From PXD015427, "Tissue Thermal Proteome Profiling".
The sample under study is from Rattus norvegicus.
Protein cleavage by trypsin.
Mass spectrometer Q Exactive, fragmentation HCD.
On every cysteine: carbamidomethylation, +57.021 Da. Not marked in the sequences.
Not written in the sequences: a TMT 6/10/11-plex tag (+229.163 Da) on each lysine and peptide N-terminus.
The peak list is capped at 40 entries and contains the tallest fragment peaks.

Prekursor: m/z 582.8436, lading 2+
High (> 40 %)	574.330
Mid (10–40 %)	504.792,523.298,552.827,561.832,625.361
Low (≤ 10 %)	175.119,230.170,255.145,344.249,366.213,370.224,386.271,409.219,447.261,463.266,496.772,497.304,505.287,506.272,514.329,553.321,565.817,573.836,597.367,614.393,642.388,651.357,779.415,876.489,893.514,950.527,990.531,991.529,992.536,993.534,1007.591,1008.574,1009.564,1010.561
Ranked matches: {"RQQPPGPR": "high"}
Modified residues: only the fixed ones | Calculated monoisotopic mass: 1163.6726 Da | Residues the ladder does not order: P5-G6
Assigned peaks:
  175.119 y1
  230.170 whole tag
  255.145 y2-NH3
  370.224 b4++
  386.271 b1
  409.219 y4-NH3
  447.261 b6++
  497.304 b2-NH3
  506.272 y5-NH3
  514.329 b2
  523.298 y5
  573.836 prec-H2O++
  574.330 prec-NH3++
  614.393 a3
  625.361 b3-NH3
  642.388 b3
  651.357 y6
  779.415 y7
  876.489 b6-NH3
  893.514 b6